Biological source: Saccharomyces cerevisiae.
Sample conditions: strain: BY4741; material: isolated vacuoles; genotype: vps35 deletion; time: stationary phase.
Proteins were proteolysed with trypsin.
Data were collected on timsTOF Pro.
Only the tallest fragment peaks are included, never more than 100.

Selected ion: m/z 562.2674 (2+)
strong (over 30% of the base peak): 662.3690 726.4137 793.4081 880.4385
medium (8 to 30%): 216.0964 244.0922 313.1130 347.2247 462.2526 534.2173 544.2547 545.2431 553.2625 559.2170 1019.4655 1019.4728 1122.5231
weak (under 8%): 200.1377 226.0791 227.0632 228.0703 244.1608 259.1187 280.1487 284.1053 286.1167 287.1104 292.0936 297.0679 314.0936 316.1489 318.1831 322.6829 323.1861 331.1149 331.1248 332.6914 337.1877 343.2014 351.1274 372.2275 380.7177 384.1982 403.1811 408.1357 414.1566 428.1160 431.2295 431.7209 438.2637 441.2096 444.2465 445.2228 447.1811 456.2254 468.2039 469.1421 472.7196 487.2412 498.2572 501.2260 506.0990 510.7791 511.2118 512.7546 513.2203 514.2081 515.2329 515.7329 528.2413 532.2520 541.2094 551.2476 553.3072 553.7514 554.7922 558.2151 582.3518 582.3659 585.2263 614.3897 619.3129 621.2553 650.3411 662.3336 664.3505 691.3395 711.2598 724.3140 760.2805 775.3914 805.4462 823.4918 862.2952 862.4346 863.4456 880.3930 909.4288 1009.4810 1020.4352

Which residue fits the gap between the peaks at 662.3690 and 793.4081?
The two peaks differ by 131.0391; this matches methionine (M), residue mass 131.0405.

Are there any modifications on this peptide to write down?
Modifications to report: none.

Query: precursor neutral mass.
Mass (neutral) 1122.520 Da, computed as (m/z − 1.00728) × 2.

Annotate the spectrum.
[(347.22, "y3+"), (462.25, "y4+"), (662.37, "y6+"), (793.41, "y7+"), (880.44, "y8+"), (1009.48, "y9+"), (244.09, "b2+"), (331.12, "b3+"), (444.25, "y4-H2O+"), (445.22, "y4-NH3+"), (322.68, "y6-H2O++"), (775.39, "y7-H2O+"), (862.43, "y8-H2O+"), (431.72, "y8-H2O++"), (226.08, "b2-H2O+"), (227.06, "b2-NH3+"), (313.11, "b3-H2O+"), (314.09, "b3-NH3+"), (760.28, "b7-NH3+"), (216.10, "a2+"), (553.26, "precursor-H2O++"), (553.75, "precursor-NH3++"), (316.15, "internal TVD"), (403.18, "internal TVDS")]

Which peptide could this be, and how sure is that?
NESMTVDSLK (secure)

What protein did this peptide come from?
ATF/CREB activator 2 (CST6, P40535), residues 512 to 521.

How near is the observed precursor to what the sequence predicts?
The deviation from the calculated m/z of 562.2686 is -2.2 ppm.

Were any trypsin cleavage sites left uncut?
Zero missed sites.

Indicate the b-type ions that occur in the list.
b2 and b3.